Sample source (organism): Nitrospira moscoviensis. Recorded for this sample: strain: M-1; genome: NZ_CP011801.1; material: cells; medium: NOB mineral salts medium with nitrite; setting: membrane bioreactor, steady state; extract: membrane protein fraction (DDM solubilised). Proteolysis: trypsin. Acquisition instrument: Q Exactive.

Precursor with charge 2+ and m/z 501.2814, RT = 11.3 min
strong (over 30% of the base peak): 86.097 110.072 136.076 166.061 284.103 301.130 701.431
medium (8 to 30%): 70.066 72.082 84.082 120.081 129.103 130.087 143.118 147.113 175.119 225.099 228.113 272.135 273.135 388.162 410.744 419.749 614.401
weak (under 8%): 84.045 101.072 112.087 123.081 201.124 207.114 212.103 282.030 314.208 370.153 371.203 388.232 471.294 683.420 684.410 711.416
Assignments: 175.119 [y1 +R], 388.232 [y3 +VN], 614.401 [y5 +LI], 701.431 [y6 +S], 419.749 [y7++ +H], 301.130 [b2 +YH], 388.162 [b3 +S], 272.135 [y2-NH3], 371.203 [y3-NH3], 683.420 [y6-H2O], 684.410 [y6-NH3], 410.744 [y7-H2O++], 370.153 [b3-H2O], 273.135 [a2], 201.124 [internal-SL], 225.099 [internal-HS], 314.208 [internal-SLI], 72.082 [immonium V], 86.097 [immonium L/I], 110.072 [immonium H], 112.087 [immonium R-NH3], 136.076 [immonium Y]
Best hit: YHSLIVNR, secure
Modifications: none
Molecular formula: C45H72N14O12
Monoisotopic mass: 1000.5454 Da
Intensity explained: 68%
Bond coverage: 5 of 7
Protein: Aminodeoxychorismate synthase, subunit II (pabA, A0A0K2GDM0)
Residues: 127-134
Taxon: Nitrospira moscoviensis
Residues whose order the peaks leave open: V6-N7